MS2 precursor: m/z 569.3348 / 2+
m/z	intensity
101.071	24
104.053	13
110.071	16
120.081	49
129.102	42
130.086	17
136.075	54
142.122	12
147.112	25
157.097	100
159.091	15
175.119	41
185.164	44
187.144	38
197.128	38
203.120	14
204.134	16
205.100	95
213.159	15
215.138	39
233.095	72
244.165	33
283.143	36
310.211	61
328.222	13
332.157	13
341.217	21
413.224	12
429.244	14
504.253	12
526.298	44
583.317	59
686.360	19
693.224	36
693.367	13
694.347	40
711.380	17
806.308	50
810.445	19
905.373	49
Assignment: LTLVQGPPGAGK [99%]
PTMs: none | Theoretical neutral mass: 1136.6554 Da | Bonds covered: 8 of 11 | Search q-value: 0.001 | Protein match: DRBM domain-containing protein (PCOR1329_LOCUS17735, A0ABN9R5F9) | Neutral mass: 1136.655 Da | Order not fixed by the main ion series: L1-T2, P8-A10
Matched peaks: [(310.211, "b(3)-18"), (583.317, "y(7)"), (526.298, "y(6)"), (129.102, "y(1)-18"), (694.347, "y(8)-17"), (215.138, "b(2)"), (187.144, "a(2)"), (197.128, "b(2)-18"), (147.112, "y(1)"), (101.071, "imm(Q)"), (341.217, "int. LVQ"), (810.445, "y(9)"), (711.380, "y(8)"), (130.086, "y(1)-17"), (204.134, "y(2)"), (429.244, "y(5)"), (328.222, "b(3)")]

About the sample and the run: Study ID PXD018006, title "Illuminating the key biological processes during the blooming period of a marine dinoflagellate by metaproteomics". Sample from Prorocentrum donghaiense. Sample details: material: cells (field phytoplankton); setting: coastal sea, dinoflagellate bloom area; extract: tryptic peptides, high-pH reversed-phase fraction. The peptides come from proteins digested with trypsin. The spectra come from Q Exactive HF, and fragmentation was by HCD.